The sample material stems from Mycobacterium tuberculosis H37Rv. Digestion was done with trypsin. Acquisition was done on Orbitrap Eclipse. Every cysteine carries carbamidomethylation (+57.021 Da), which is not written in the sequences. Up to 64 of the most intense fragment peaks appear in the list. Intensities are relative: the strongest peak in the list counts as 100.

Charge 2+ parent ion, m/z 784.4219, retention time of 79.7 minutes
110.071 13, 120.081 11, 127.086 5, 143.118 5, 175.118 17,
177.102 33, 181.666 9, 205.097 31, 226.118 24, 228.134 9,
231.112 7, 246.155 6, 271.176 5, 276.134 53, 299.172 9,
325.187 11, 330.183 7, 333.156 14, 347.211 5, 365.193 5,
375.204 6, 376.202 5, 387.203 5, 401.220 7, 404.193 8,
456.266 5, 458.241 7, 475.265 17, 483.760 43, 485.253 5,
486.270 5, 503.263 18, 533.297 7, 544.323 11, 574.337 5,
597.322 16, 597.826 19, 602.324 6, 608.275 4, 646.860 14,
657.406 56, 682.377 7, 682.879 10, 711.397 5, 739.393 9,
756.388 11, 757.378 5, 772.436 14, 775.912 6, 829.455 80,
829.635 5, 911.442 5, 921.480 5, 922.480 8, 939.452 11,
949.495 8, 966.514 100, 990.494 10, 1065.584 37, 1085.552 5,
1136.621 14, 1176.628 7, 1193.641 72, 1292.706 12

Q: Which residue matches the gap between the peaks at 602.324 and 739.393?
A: Gap 137.069: histidine (H), residue mass 137.059.

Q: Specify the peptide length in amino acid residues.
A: 16 residues long.

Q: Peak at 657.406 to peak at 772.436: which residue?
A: The spacing comes out at 115.030. That corresponds to aspartate (D), residue mass 115.027.

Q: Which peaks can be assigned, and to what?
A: 175.118 -> y1 +R, 246.155 -> y2 +A, 544.323 -> y5 +GQL, 657.406 -> y6 +L, 772.436 -> y7 +D, 829.455 -> y8 +G, 966.514 -> y9 +H, 483.760 -> y9^2+, 1065.584 -> y10 +V, 533.297 -> y10^2+, 1136.621 -> y11 +A, 1193.641 -> y12 +G, 597.322 -> y12^2+, 1292.706 -> y13 +V, 646.860 -> y13^2+, 682.377 -> y14^2+ +A, 205.097 -> b2 +GF, 276.134 -> b3 +A, 375.204 -> b4 +V, 503.263 -> b6 +GA, 602.324 -> b7 +V, 739.393 -> b8 +H, 911.442 -> b10 +GD, 949.495 -> y9-NH3, 1176.628 -> y12-NH3, 485.253 -> b6-H2O, 177.102 -> a2, 347.211 -> a4, 475.265 -> a6, 574.337 -> a7, 711.397 -> a8, 775.912 -> parent-NH3^2+, 228.134 -> internal-AVG, 299.172 -> internal-LGQ, 365.193 -> internal-GAVH, 110.071 -> immonium H, 120.081 -> immonium F, 597.826 -> y12^2+ isotope, 682.879 -> y14^2+ isotope

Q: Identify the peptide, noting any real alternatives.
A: GFAVGAVHGDLGQLAR [99%]

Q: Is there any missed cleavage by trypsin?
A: The peptide contains none.

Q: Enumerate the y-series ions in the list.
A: y1, y2, y5, y6, y7, y8, y9, y10, y11, y12, y13 and y14.

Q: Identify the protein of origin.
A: RNA helicase (rhlE, O05855), residues 294 to 309.